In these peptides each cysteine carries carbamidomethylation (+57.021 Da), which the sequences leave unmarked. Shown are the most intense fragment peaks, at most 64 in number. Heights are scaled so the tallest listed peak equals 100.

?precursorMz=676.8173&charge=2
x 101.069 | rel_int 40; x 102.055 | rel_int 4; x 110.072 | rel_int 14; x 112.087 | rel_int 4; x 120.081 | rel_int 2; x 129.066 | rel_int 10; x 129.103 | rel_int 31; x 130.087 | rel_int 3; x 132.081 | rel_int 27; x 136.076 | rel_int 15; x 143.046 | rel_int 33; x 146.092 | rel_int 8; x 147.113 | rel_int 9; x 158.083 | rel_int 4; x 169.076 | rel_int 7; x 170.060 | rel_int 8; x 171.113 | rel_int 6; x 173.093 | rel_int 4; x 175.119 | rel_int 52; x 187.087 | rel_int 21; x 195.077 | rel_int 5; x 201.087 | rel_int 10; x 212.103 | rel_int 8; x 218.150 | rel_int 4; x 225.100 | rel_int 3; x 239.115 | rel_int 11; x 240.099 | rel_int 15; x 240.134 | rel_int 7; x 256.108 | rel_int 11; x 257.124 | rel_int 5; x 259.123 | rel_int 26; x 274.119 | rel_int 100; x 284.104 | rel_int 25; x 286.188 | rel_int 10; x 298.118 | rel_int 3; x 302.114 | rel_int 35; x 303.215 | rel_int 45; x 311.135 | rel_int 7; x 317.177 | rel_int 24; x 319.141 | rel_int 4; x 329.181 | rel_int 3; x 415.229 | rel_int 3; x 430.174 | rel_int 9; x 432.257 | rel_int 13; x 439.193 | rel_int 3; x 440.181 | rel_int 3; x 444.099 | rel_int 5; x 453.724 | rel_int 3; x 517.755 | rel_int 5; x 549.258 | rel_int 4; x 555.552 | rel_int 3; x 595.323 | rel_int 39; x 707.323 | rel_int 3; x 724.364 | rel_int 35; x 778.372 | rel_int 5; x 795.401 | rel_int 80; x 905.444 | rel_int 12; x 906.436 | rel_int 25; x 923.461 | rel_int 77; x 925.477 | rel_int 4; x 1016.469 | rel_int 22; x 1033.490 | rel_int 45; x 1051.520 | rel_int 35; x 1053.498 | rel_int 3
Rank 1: DWQQAEYEKR
Certainty: high
Formula: C59H85N17O20
Monoisotopic mass: 1351.6157 Da
Error: +3.2 ppm
Share of listed intensity explained: 59%
Cleavages seen: 8 of 9
Measured neutral mass: 1351.620 Da
Residues whose order the peaks leave open: D1-W2
Identified fragments: 102.055 = immonium E | 112.087 = immonium R-NH3 | 136.076 = immonium Y | 173.093 = int AE-CO | 175.119 = y1 | 201.087 = int AE | 257.124 = int QQ | 274.119 = a2 | 284.104 = b2-H2O | 286.188 = y2-NH3 | 302.114 = b2 | 303.215 = y2 | 415.229 = y3-NH3 | 430.174 = b3 | 432.257 = y3 | 453.724 = y7-NH3++ | 517.755 = y8-NH3++ | 595.323 = y4 | 724.364 = y5 | 778.372 = y6-NH3 | 795.401 = y6 | 905.444 = y7-H2O | 906.436 = y7-NH3 | 923.461 = y7 | 1051.520 = y8

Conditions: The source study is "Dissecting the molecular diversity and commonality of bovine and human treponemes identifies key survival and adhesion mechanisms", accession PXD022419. Sample details: material: cell pellet. Protease: trypsin. The instrument in this experiment was Q Exactive.